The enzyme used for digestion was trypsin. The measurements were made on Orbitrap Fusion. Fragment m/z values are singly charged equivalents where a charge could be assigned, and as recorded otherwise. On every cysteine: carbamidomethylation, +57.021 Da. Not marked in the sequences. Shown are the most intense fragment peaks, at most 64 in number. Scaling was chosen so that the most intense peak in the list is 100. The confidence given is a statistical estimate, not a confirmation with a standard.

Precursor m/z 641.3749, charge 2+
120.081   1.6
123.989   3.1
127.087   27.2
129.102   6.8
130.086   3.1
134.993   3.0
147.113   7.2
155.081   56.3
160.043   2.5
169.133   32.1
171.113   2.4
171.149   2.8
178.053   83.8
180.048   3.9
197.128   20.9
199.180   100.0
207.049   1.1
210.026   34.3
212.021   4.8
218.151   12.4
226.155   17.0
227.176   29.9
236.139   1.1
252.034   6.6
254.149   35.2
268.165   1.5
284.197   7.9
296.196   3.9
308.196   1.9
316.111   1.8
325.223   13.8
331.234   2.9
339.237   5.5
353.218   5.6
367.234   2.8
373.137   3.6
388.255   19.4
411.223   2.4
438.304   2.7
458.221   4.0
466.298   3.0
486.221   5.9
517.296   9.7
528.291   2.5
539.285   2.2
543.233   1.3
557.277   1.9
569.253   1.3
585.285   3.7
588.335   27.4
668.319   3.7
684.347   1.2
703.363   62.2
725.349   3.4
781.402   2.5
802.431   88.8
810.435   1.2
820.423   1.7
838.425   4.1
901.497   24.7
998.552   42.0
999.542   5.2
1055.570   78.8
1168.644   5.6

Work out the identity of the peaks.
147.113: y1
218.151: y2
331.234: y3
388.255: y4
517.296: y5
588.335: y6
703.363: y7
802.431: y8
901.497: y9
998.552: y10
1055.570: y11
528.291: y11 2+
227.176: b2
284.197: b3
129.102: y1-H2O
130.086: y1-NH3
199.180: a2
127.087: int. GP-CO
155.081: int. GP
169.133: int. PV-CO
171.113: int. LG
197.128: int. PV
254.149: int. GPV
268.165: int. LGP
296.196: int. PVV
353.218: int. GPVV
367.234: int. LGPV
373.137: int. DAEG
411.223: int. PVVD

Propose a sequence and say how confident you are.
ILGPVVDAEGIAK (prob. 0.99)